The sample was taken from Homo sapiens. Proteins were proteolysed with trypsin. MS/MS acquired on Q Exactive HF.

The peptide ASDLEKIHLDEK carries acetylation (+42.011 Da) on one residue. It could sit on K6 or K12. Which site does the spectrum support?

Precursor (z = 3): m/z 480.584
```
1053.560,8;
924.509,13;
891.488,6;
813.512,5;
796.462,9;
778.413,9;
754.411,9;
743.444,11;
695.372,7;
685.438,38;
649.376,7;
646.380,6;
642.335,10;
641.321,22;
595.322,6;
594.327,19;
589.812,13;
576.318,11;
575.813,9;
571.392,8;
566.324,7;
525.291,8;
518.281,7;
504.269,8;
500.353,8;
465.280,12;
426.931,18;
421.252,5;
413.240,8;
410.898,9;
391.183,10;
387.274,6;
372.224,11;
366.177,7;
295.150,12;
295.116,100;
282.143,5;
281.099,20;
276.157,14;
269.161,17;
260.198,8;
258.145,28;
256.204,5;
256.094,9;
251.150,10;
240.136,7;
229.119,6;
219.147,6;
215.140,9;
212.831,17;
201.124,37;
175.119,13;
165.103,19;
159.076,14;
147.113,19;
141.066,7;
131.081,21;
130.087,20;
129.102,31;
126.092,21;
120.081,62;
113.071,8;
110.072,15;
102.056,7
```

Looking at y(1) at 147.113, y(2) at 276.157 and y(5) at 641.321, the match is with K6, not with K12. The modification is located at K6, i.e. ASDLEK(ac)IHLDEK.

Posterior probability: 99%
Fragment assignments: 129.102 (y(1)-H2O), 258.145 (y(2)-H2O), 641.321 (y(5)), 126.092 (immonium K(ac)-NH3), 131.081 (a(2)), 130.087 (y(1)-NH3), 147.113 (y(1)), 110.072 (immonium H), 276.157 (y(2)), 159.076 (b(2)), 924.509 (y(7)), 391.183 (y(3)), 754.411 (y(6)), 256.094 (b(3)-H2O), 504.269 (y(4)), 525.291 (b(9)(2+)), 413.240 (int. LEK(ac)), 1053.560 (y(8)), 518.281 (y(8)-H2O(2+)), 102.056 (immonium E), 141.066 (b(2)-H2O), 366.177 (int. HLD)